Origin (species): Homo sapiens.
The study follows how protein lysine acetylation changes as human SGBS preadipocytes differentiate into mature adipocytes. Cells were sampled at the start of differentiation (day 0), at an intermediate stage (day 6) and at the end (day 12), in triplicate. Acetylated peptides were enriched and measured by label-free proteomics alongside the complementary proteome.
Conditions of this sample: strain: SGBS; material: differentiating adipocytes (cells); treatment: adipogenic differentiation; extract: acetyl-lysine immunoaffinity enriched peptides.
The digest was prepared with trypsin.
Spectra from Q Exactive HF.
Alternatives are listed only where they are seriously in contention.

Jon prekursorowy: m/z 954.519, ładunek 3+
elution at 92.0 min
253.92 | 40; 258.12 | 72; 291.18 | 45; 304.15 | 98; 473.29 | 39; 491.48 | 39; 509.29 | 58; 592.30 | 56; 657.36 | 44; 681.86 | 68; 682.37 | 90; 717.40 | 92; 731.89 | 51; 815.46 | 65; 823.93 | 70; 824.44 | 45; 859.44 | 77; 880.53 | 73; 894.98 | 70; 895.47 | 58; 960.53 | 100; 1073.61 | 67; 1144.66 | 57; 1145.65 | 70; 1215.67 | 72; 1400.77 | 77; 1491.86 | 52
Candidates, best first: {"RPGETLLIHSGSGGVGQAAIAIALSLGC[Carbamidomethyl]R": 0.90}
PTMs: carbamidomethylation on C28 | Elemental formula: C122H209N39O38S | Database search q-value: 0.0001 | Protein match: Fatty acid synthase (FASN, P49327) | Location: 1666-1694 | Peptide ends: one end was not made by the enzyme
Fragment annotation: b9^2+ 509.29, y5 592.30, b14^2+ 681.86, b17^2+ 823.93, b18^2+ 859.44, b8 880.53, b19^2+ 894.98, y9 960.53, y10 1073.61, y11 1144.66, y12 1215.67, y14 1400.77